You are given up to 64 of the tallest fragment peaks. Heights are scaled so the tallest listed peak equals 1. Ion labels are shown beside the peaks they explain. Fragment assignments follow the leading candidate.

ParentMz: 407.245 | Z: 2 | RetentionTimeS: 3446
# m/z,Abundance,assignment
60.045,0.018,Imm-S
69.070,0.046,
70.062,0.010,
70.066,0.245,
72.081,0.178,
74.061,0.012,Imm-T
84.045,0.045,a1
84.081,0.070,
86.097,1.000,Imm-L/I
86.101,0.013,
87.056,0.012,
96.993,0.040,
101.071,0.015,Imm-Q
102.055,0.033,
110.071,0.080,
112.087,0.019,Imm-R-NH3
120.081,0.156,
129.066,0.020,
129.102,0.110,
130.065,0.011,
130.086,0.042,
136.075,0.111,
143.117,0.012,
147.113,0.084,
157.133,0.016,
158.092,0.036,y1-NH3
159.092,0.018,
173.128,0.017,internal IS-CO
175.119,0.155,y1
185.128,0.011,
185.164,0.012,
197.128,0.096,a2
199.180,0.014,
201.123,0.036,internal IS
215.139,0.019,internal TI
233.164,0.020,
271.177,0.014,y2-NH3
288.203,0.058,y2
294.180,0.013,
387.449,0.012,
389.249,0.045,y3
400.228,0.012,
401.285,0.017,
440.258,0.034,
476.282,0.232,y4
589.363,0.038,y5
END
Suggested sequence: [-17.0265]-QIISTIR
How sure: firm
Calculated monoisotopic mass: 812.4756 Da
Matched intensity: 56%
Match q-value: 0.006
Protein's organism: Homo sapiens
Observed mass: 812.475 Da
Order taken from the database: Q1-I2

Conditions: Origin (species): Homo sapiens. Sample details: strain: VM-CUB-1; material: cultured cells; genotype: empty vector control; health: urothelial carcinoma; medium: DMEM GlutaMAX with 10% fetal calf serum. Cleaved with trypsin. Peptides were fragmented with HCD and the spectra were recorded on Q Exactive.